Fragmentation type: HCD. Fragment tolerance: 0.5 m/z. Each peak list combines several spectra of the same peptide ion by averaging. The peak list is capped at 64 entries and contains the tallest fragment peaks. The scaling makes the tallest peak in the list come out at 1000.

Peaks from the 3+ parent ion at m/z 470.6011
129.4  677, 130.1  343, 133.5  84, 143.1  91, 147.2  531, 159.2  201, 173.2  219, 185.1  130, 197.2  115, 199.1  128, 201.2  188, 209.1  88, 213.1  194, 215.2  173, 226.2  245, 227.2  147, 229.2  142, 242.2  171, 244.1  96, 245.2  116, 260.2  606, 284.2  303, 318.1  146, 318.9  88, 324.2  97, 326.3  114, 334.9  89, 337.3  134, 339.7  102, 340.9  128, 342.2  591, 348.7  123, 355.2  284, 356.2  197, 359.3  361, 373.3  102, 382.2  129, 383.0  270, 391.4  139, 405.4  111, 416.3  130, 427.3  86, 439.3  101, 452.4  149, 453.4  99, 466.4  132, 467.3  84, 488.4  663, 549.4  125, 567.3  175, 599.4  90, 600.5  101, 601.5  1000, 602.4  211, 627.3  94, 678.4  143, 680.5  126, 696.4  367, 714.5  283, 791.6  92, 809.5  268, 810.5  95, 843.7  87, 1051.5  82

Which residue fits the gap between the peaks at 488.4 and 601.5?
That is a gap of 113.1, so it matches leucine or isoleucine (L/I) (residue mass 113.1).

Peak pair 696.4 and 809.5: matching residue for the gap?
A gap of 113.1 fits leucine or isoleucine (L/I), residue mass 113.1.

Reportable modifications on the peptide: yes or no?
Negative.

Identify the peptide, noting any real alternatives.
- PKEPDELLEVLK: near certain

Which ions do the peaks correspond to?
- y1+, 147.2
- b2-NH3+, 209.1
- b2+, 226.2
- y2-H2O+, 242.2
- y2+, 260.2
- b5++, 284.2
- b3-H2O+, 337.3
- b3+, 355.2
- y3+, 359.3
- b7++, 405.4
- b4+, 452.4
- y4+, 488.4
- b5-H2O+, 549.4
- b5+, 567.3
- y5+, 601.5
- y5+ isotope, 602.4
- b6+, 696.4
- y6+, 714.5
- b7+, 809.5
- b7+ isotope, 810.5
- y7+, 843.7
- b9+, 1051.5

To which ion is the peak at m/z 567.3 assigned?
Peak m/z 567.3 -> b5+: the first 5 residues (PKEPD), charge 1+.

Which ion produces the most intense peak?
m/z 601.5 represents y5+, namely the last 5 residues (LEVLK), charge 1+.